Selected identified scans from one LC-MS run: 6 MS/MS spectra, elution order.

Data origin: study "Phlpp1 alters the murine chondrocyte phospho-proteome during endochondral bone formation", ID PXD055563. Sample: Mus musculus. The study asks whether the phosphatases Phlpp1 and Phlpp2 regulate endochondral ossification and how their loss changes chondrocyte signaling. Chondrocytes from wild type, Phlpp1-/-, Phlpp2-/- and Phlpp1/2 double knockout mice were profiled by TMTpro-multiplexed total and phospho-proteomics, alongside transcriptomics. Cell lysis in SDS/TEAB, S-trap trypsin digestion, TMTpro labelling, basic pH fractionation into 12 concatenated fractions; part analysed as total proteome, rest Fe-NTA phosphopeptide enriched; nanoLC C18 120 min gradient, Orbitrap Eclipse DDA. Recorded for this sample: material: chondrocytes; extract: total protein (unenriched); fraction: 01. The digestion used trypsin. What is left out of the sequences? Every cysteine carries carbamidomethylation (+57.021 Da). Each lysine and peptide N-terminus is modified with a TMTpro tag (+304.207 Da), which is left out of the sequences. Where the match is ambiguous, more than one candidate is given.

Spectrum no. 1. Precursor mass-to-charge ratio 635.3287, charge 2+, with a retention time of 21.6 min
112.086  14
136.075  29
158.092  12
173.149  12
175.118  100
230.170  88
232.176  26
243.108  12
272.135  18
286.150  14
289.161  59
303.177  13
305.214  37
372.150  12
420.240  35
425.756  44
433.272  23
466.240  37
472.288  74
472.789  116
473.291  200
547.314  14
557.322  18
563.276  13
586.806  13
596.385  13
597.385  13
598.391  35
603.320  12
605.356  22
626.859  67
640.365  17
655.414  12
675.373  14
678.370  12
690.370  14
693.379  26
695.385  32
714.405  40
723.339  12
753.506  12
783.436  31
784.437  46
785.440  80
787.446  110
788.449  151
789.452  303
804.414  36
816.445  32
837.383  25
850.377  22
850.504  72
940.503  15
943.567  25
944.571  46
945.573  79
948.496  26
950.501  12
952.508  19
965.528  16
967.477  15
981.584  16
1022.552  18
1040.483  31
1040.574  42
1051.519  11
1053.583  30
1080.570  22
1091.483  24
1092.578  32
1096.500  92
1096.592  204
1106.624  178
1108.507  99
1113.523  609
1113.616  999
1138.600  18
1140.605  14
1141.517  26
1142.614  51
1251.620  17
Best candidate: QNQEYQR
Match confidence: very likely, 90%
Also possible: none
Modifications: only the fixed ones | Formula: C47[13C]7H85N15[15N]2O18 | Precursor mass error: -0.4 ppm | Measured neutral mass: 1268.643 Da
Annotated peaks: 112.086: R-NH3 immonium, 136.075: Y immonium, 158.092: y1-NH3, 175.118: y1, 286.150: y2-NH3, 303.177: y2, 305.214: tag ion, 433.272: b1, 466.240: y3, 547.314: b2, 675.373: b3, 723.339: y5, 804.414: b4, 837.383: y6, 967.477: b5

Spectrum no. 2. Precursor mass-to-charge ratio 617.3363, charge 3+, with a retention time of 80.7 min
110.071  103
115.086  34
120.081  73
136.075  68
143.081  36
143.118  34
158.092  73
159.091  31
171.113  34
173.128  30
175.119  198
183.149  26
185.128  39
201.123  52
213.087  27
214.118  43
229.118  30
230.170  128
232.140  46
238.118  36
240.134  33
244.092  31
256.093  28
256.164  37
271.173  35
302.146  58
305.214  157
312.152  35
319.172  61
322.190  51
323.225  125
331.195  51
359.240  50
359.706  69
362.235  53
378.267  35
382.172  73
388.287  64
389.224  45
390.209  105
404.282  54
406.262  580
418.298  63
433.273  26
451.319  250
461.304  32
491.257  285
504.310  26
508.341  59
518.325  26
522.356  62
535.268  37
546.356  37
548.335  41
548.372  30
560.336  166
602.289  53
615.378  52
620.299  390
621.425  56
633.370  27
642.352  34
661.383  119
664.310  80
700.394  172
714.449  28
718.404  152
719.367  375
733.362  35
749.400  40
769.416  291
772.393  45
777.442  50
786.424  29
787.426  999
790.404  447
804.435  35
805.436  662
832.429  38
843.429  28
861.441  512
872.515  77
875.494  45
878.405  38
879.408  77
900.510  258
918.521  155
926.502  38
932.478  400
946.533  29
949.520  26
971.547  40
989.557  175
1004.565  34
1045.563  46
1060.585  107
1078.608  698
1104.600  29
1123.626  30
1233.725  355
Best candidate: TPGTGSLAAAVETASGR
Match confidence: near certain, 99%
Also possible: none
Modifications: only the fixed ones | Formula: C71[13C]7H133N21[15N]2O28 | Precursor mass error: +0.3 ppm | Measured neutral mass: 1848.987 Da
Annotated peaks: 115.086: internal AA-CO, 143.081: internal AA, 143.118: internal AV-CO, 158.092: y1-NH3, 171.113: internal AV, 173.128: internal SL-CO, 175.119: y1, 185.128: internal LA, 201.123: internal SL, 214.118: internal AAA, 229.118: internal VE, 232.140: y2, 256.164: internal LAA, 302.146: y3-NH3, 305.214: tag ion, 319.172: y3, 378.267: a1, 390.209: y4, 406.262: b1, 491.257: y5, 560.336: b3, 602.289: y6-H2O, 620.299: y6, 661.383: b4, 700.394: b5-H2O, 718.404: b5, 719.367: y7, 772.393: y8-H2O, 777.442: a6, 787.426: b6-H2O, 790.404: y8, 805.436: b6, 843.429: y9-H2O, 861.441: y9, 900.510: b7-H2O, 918.521: b7, 932.478: y10, 971.547: b8-H2O, 989.557: b8, 1045.563: y11, 1060.585: b9

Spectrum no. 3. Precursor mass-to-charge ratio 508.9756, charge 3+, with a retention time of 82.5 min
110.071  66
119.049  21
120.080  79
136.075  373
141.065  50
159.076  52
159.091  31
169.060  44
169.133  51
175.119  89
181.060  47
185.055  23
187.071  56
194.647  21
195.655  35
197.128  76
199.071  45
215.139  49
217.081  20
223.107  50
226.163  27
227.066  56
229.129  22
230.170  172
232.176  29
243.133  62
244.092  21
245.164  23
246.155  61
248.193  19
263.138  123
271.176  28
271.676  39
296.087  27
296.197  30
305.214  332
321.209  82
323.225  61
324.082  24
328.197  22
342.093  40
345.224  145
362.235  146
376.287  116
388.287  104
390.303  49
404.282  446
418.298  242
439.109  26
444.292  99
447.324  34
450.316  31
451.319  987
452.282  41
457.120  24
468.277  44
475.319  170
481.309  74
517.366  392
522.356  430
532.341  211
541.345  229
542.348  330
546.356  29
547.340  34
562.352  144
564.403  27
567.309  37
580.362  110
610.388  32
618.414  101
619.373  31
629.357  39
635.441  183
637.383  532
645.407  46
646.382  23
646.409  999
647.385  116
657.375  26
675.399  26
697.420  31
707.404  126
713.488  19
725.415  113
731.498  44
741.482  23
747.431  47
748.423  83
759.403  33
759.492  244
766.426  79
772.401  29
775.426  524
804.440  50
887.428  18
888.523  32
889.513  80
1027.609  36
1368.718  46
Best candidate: VLELEGEK
Match confidence: near certain, 99%
Also possible: none
Modifications: only the fixed ones | Formula: C56[13C]14H119N11[15N]4O21 | Precursor mass error: -0.4 ppm | Measured neutral mass: 1523.905 Da
Annotated peaks: 226.163: y1(2+), 305.214: tag ion, 376.287: a1, 404.282: b1, 451.319: y1, 517.366: b2, 562.352: y2-H2O, 580.362: y2, 618.414: a3, 619.373: y3-H2O, 637.383: y3, 646.409: b3, 731.498: a4, 741.482: b4-H2O, 759.492: b4, 766.426: y4

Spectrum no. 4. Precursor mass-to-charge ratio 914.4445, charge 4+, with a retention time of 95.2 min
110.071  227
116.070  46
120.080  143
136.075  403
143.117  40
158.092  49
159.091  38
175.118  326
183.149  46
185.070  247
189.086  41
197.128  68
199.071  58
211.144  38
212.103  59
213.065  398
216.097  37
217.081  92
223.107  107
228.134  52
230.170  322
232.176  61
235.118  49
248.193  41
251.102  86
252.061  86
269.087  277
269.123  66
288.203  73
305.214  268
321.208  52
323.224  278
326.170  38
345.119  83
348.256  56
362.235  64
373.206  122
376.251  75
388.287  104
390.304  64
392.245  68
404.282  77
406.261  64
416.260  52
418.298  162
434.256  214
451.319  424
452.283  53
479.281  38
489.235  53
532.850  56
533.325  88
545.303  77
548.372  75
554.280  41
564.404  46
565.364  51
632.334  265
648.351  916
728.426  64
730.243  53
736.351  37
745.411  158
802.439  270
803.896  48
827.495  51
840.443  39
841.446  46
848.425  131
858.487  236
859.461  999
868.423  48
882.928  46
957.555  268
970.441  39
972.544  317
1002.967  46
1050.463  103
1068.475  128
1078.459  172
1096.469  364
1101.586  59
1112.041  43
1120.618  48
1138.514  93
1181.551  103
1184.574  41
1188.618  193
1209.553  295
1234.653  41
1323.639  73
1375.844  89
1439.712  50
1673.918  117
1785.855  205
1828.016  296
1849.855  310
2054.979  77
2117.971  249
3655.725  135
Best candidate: EVDPLVYNM[Oxidation]SHEDPGNVSYSEIGGLSEQIR
Match confidence: near certain, 99%
Also possible: none
Modifications: oxidation on M9 | Formula: C151[13C]7H245N39[15N]2O56S | Precursor mass error: +0.2 ppm | Measured neutral mass: 3653.749 Da
Annotated peaks: 110.071: H immonium, 136.075: Y immonium, 158.092: y1-NH3, 175.118: y1, 183.149: internal PL-CO, 189.086: internal SE-CO, 199.071: internal SE-H2O, 211.144: internal PL, 217.081: internal SE, 223.107: internal SY-CO, 228.134: internal IGG, 251.102: internal SY, 269.123: internal PGN, 288.203: y2, 305.214: tag ion, 326.170: internal DPL, 406.261: a1, 416.260: y3, 434.256: b1, 533.325: b2, 545.303: y4, 632.334: y5, 648.351: b3, 802.439: y7, 841.446: y8-H2O, 858.487: b5, 859.461: y8, 957.555: b6, 972.544: y9, 1101.586: y10, 1120.618: b7, 1188.618: y11, 1234.653: b8, 1785.855: b13-CH4SO, 1849.855: b13, 2117.971: b16

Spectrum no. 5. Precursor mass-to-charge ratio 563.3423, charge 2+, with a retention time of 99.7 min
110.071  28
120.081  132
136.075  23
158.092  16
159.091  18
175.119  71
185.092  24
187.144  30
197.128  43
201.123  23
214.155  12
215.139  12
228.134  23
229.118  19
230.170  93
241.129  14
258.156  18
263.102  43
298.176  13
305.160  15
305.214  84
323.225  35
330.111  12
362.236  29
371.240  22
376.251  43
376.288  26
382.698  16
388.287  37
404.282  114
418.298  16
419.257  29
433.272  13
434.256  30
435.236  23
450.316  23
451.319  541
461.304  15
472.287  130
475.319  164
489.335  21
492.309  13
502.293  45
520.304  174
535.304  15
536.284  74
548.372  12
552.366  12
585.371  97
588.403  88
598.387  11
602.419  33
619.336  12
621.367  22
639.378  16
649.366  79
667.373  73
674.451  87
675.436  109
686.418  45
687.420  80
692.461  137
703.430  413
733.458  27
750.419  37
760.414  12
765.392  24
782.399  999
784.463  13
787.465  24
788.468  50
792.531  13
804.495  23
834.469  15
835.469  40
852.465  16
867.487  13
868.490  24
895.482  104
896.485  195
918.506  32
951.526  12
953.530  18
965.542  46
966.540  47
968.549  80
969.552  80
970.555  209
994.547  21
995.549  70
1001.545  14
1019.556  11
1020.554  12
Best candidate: AILMAFR
Match confidence: very likely, 90%
Also possible: none
Modifications: only the fixed ones | Formula: C46[13C]7H89N11[15N]2O11S | Precursor mass error: -0.0 ppm | Measured neutral mass: 1124.670 Da
Annotated peaks: 120.081: F immonium, 158.092: y1-NH3, 175.119: y1, 305.160: y2-NH3, 305.214: tag ion, 376.251: b1, 489.335: b2, 602.419: b3, 733.458: b4, 804.495: b5

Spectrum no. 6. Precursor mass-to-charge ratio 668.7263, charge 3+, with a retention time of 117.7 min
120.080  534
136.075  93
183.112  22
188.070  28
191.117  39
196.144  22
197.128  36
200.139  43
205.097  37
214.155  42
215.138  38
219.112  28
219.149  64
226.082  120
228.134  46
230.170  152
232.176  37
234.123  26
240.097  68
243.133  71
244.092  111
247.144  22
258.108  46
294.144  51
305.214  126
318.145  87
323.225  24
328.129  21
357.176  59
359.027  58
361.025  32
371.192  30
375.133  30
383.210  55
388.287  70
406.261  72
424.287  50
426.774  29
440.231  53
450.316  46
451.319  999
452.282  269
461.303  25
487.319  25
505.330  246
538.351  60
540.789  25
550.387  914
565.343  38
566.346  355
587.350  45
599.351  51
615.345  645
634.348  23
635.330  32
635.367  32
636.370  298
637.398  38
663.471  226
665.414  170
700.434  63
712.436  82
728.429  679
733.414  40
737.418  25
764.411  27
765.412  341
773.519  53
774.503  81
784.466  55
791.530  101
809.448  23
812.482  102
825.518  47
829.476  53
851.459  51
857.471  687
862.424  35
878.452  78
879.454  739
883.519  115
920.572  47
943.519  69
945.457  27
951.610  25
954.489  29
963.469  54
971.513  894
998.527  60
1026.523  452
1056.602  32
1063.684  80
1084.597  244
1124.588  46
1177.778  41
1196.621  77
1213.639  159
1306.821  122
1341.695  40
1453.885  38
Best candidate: FYLENLEQIVK
Match confidence: near certain, 99%
Also possible: none
Modifications: only the fixed ones | Formula: C82[13C]14H152N16[15N]4O25 | Precursor mass error: -0.9 ppm | Measured neutral mass: 2003.157 Da
Annotated peaks: 120.080: F immonium, 136.075: Y immonium, 200.139: internal NL-CO, 215.138: internal LE-CO, 226.082: internal EN-H2O, 228.134: internal NL, 240.097: internal EQ-H2O, 243.133: internal LE, 244.092: internal EN, 258.108: internal EQ, 305.214: tag ion, 357.176: internal LEN, 371.192: internal LEQ, 424.287: a1, 451.319: y1, 452.282: b1, 550.387: y2, 565.343: y7-H2O(2+), 587.350: a2, 615.345: b2, 663.471: y3, 700.434: a3, 728.429: b3, 773.519: y4-H2O, 774.503: y4-NH3, 791.530: y4, 829.476: a4, 857.471: b4, 920.572: y5, 943.519: a5, 954.489: b5-NH3, 971.513: b5, 1056.602: a6, 1084.597: b6, 1196.621: b7-NH3, 1213.639: b7, 1341.695: b8